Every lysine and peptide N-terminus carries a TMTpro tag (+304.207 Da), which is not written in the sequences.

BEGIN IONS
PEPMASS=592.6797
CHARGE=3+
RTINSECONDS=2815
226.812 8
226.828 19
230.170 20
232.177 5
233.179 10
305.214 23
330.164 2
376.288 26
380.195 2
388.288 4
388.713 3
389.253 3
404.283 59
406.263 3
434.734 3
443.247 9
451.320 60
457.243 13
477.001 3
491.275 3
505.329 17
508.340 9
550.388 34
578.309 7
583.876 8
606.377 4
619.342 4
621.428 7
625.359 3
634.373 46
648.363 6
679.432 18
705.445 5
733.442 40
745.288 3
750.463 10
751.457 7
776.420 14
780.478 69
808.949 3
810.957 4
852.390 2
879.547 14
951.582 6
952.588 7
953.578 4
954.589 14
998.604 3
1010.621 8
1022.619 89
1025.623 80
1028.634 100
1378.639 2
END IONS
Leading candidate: TNQQHLELGK
Chance of being right: 0.99
Other candidates: nothing close
Precursor mass error: -0.8 ppm
Matched intensity: 21%
Taxon: Bdellovibrio bacteriovorus
Precursor neutral mass: 1775.017 Da
Stretches of unproven order: N2-Q3
Peak annotations: y1 +K 451.320, y2 +G 508.340, y3 +L 621.428, y4 +E 750.463, b1 +T 406.263, b3 +NQ 648.363, b4 +Q 776.420, b5^2 +H 457.243, b7^2 +LE 578.309, y4-NH3 733.442, cleaved tag 305.214

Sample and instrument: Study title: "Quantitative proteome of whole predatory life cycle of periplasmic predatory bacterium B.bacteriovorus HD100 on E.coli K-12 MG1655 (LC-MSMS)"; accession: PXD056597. Organism of origin: Bdellovibrio bacteriovorus HD100. Conditions of this sample: strain: HD100 and K-12 MG1655; material: cell pellet; genotype: wild type; medium: Ca/HEPES buffer. Protein digestion was performed with trypsin. Instrument: Orbitrap Fusion Lumos.